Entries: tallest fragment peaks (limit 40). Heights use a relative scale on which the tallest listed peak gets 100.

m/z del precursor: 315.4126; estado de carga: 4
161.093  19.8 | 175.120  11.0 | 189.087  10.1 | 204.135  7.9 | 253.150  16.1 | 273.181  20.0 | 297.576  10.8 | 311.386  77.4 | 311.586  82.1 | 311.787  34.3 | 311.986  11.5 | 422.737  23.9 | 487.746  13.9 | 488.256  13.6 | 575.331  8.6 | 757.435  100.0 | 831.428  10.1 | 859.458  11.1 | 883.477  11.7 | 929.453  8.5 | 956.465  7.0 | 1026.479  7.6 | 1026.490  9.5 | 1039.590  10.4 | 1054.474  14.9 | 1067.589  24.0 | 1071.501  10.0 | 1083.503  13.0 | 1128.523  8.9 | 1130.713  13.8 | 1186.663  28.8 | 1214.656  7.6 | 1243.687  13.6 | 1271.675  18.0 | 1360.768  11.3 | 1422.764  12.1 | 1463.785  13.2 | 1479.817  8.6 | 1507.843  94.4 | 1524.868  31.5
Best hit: LGNDFHTNK[Carbamidomethyl]R (very weak)
Measured neutral mass: 1257.621 Da
Labelled peaks: 487.75 = y7++, 859.46 = y6+, 175.12 = y1+, 1071.50 = y8-NH3+, 1128.52 = y9-NH3+, 575.33 = y4+, 956.47 = y7-H2O+

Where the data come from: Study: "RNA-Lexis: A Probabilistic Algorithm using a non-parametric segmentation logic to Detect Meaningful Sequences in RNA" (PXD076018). The sample analysed here came from Homo sapiens. The protease here was trypsin. The experiment used Orbitrap Exploris 480 as its mass spectrometer. Where isotope peaks gave a fragment's charge, it was converted to its singly charged m/z.